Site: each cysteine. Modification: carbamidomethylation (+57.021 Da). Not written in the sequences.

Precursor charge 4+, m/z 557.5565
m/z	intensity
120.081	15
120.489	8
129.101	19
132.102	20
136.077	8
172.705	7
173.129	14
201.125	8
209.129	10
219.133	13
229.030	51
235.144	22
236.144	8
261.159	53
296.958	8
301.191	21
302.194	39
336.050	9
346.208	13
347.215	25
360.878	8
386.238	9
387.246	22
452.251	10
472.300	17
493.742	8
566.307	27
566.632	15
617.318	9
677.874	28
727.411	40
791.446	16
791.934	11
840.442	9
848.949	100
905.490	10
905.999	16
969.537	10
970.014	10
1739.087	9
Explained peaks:
- y1 +L, 132.102
- y2 +S, 219.133
- b11^2, 677.874
- b11^3, 452.251
- b12^2 +V, 727.411
- b13^2 +Q, 791.446
- b14^2 +D, 848.949
- b14^3, 566.307
- b15^2 +L, 905.490
- b16^2 +Q, 969.537
- y2-H2O, 201.125
- b14-NH3^2, 840.442
- b15^2 iso1, 905.999
Peptide matches:
* KRDDVTLLRQEVQDLQASL (prob. 90%)
Modified residues: none
Theoretical neutral mass: 2226.1968 Da
Share of listed intensity explained: 41%
Bond coverage: 8 of 18
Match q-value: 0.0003
Protein: Early endosome antigen 1 (EEA1, Q15075)
Position in protein: 81-99
Measured neutral mass: 2226.197 Da

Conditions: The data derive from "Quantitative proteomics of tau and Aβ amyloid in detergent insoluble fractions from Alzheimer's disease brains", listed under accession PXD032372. The sample analysed here came from Homo sapiens. Sample details: material: frontal cortex; clinical group: Alzheimer's disease. The proteins underwent Lys-N digestion. Instrument = Orbitrap Eclipse; fragmentation = HCD.